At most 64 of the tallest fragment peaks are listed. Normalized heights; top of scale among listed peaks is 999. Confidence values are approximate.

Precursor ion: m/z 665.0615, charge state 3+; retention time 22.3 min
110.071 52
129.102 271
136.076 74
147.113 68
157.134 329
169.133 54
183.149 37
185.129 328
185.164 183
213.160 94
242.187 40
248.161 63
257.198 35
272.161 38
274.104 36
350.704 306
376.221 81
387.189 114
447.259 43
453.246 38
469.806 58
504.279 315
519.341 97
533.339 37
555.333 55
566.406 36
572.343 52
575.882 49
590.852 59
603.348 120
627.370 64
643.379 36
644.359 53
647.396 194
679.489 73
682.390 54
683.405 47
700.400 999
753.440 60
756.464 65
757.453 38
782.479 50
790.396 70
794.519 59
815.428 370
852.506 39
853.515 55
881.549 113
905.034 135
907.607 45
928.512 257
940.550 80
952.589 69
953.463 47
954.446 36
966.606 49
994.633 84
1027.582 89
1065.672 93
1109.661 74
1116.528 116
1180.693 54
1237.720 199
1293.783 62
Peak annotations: y1 (147.113) | y2 (248.161) | y4 (376.221) | y5 (447.259) | y6 (504.279) | y7 (603.348) | y8 (700.400) | y8++ (350.704) | y9 (815.428) | y10 (928.512) | y11 (1027.582) | y13 (1237.720) | y14++ (683.405) | y18++ (905.034) | y19++ (940.550) | y19+++ (627.370) | b2 (185.129) | b3 (272.161) | b4 (387.189) | b7 (756.464) | b8 (853.515) | b9 (966.606) | b10 (1065.672) | b10++ (533.339) | b12 (1293.783) | b12++ (647.396) | y1-H2O (129.102) | y8-H2O (682.390) | y17-H2O++ (852.506) | a2 (157.134) | internal IV-CO (185.164) | internal IV (213.160) | internal LK (242.187) | internal KK (257.198) | internal ASD (274.104) | internal PVGAGA (453.246)
Candidate: IASDLKKPIVLDPVGAGATK (99%)
Modified residues: none
Elemental formula: C90H157N23O27
Monoisotopic mass: 1992.1619 Da
Error: +0.4 ppm
Backbone bonds with an ion: 17 of 19
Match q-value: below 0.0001
Observed mass: 1992.163 Da
Order not fixed by the main ion series: L5-K6, G17-A18

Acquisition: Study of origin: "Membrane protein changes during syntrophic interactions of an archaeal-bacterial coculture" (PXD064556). Organisms in this study: Nitratidesulfovibrio vulgaris str. Hildenborough and Methanococcus maripaludis S2. The sample: treatment: monoculture; material: whole cells; medium: CCMA medium, anaerobic, 37 °C; time: stationary phase. Protein cleavage by trypsin. Run on Orbitrap Exploris 480, fragmented with HCD.